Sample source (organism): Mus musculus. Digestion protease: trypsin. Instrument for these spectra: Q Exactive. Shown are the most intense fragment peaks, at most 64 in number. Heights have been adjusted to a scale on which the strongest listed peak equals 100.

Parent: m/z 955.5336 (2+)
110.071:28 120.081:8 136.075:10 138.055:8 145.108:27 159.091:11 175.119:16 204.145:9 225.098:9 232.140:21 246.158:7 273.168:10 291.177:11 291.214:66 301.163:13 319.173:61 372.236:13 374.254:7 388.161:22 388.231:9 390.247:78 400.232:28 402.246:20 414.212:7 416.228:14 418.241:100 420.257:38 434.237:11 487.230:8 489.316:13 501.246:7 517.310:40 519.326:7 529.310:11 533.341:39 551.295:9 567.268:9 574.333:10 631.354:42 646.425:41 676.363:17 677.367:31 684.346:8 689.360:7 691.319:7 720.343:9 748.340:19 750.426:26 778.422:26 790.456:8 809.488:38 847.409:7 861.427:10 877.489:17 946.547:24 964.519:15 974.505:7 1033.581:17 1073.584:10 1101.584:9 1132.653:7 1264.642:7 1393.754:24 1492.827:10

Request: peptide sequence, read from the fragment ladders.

The neutral mass calculated from the precursor m/z 955.5336 and charge 2+ is 1909.053 Da.

In the y series, reading runs from the C-terminus and begins at water plus a proton (19.018):
y1 291.214: +272.196 = K(+144.10)
y2 420.257: +129.043 = E
y3 533.341: +113.084 = L/I
y4 646.425: +113.084 = L/I
y5 809.488: +163.063 = Y
y6 946.547: +137.059 = H
y7 1033.581: +87.034 = S
y8 1132.653: +99.072 = V
y ion 1393.754: +261.101 = perhaps F + N (order unknown)
y ion 1492.827: +99.073 = V
From the final y ion to the whole peptide (MH+): 417.23 = perhaps C(+57.02) + L/I, or S + W, after taking off the terminal +144.10 (order unknown)

The b ladder begins at 1.007 (a proton) and is read from the N-terminus:
b1 232.140: +231.133 = S with the terminal +144.10
b2 319.173: +87.033 = S
b3 418.241: +99.068 = V
b4 517.310: +99.069 = V
b5 574.333: +57.023 = G
b6 631.354: +57.021 = G
b7 778.422: +147.068 = F
b8 877.489: +99.067 = V
b9 964.519: +87.030 = S
b10 1101.584: +137.065 = H
b11 1264.642: +163.058 = Y

(+144.10)-SSVVGGFVSHYLLEK(+144.10), calculated mass 1909.055 Da, is the peptide that was matched. The masses do not tell L from I, so that choice is not read from the ladders.

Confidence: 0.99
Peak identities: 110.07: imm(H) | 120.08: imm(F) | 136.08: imm(Y) | 145.11: cleaved tag | 204.15: a1 | 225.10: internal SH | 232.14: b1 | 291.18: a2 | 291.21: y1 | 301.16: b2-18 | 319.17: b2 | 388.16: internal SHY | 390.25: a3 | 400.23: b3-18 | 402.25: y2-18 | 414.21: internal HYL | 418.24: b3 | 420.26: y2 | 487.23: internal VSHY | 489.32: a4 | 501.25: internal SHYL | 517.31: b4 | 533.34: y3 | 551.30: b10^2 | 574.33: b5 | 631.35: b6 | 646.43: y4 | 689.36: b12^2 | 750.43: a7 | 778.42: b7 | 809.49: y5 | 877.49: b8 | 946.55: y6 | 964.52: b9 | 1033.58: y7 | 1073.58: a10 | 1101.58: b10 | 1132.65: y8 | 1264.64: b11 | 1393.75: y11 | 1492.83: y12